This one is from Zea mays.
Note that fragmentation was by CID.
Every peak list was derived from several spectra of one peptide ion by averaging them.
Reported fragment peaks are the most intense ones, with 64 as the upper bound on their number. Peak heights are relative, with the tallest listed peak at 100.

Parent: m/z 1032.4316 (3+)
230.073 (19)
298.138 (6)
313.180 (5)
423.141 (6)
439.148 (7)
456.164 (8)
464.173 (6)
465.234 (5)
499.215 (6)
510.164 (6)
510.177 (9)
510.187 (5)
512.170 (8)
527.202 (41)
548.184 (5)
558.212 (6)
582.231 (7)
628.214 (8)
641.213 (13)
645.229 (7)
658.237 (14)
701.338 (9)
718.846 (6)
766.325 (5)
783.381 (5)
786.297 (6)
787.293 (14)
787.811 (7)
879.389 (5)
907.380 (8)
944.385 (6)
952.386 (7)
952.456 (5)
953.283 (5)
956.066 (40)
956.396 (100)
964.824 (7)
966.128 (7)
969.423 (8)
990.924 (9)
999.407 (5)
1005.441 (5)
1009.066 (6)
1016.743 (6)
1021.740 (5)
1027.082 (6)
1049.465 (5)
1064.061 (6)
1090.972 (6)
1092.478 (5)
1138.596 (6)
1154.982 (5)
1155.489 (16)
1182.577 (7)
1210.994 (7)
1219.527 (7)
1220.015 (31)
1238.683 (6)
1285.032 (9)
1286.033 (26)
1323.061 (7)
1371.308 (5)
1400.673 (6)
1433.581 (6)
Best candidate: DNPEAMEEDEVDDIAEIMAAHFEESMK, probability 0.90
Chemical formula: C128H195N31O52S3
Matched intensity: 48%
Bond coverage: 7 of 26
Residues whose order the peaks leave open: D1-N2, P3-E4, E8-M18, H21-K27
What each peak is: 956.40: y25+++ isotope, 527.20: b5, 956.07: y25+++, 230.07: b2, 658.24: b6, 787.29: b7, 641.21: b6-NH3, 510.18: b5-NH3, 1285.03: y22++, 456.16: b4, 907.38: y7, 1210.99: y21-NH3++, 582.23: y10-NH3++, 1433.58: y25++, 558.21: internal PEAME, 298.14: internal PEA, 1049.47: y9, 1154.98: y20++